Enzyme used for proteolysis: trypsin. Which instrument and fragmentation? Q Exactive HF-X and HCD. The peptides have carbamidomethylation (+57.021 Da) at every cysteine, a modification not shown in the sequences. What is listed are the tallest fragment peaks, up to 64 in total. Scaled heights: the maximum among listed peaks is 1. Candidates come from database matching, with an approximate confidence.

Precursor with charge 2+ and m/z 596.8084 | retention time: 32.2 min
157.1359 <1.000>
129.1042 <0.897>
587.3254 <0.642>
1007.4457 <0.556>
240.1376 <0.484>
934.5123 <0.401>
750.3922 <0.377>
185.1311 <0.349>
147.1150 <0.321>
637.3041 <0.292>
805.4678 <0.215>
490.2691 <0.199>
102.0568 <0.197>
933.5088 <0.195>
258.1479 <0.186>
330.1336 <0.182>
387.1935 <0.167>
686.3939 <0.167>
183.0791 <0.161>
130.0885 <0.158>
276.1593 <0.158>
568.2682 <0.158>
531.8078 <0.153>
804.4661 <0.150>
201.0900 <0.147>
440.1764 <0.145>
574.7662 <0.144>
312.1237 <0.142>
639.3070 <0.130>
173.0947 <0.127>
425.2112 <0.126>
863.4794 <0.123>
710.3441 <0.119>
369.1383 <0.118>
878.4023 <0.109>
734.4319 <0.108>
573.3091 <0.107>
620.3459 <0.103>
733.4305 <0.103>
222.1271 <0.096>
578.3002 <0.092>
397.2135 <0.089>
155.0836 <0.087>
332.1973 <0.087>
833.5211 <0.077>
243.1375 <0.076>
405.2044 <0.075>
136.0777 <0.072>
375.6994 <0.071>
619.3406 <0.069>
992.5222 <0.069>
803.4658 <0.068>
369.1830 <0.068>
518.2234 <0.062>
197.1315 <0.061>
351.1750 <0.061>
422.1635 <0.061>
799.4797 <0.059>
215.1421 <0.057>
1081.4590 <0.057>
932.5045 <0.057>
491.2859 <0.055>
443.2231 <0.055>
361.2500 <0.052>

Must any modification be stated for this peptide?
Reportable modification: yes; oxidation on M6.

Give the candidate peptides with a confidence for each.
EAEIIM(ox)SAGQK
Probability: 99%

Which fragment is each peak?
a1 at 102.0568 | y1-18 at 129.1042 | y1-17 at 130.0885 | y1 at 147.1150 | a2 at 173.0947 | b2-18 at 183.0791 | b2 at 201.0900 | y2-17 at 258.1479 | b3-18 at 312.1237 | b3 at 330.1336 | y3 at 332.1973 | y7^2 at 375.6994 | b4-18 at 425.2112 | b4 at 443.2231 | y5 at 490.2691 | y6-64 at 573.3091 | y6 at 637.3041 | y7-64 at 686.3939 | y7 at 750.3922 | y8-64 at 799.4797 | y8 at 863.4794 | y9 at 992.5222

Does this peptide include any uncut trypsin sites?
No missed sites.

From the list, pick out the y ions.
y1, y3, y5, y6, y7, y8 and y9.

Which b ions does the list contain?
b2, b3 and b4.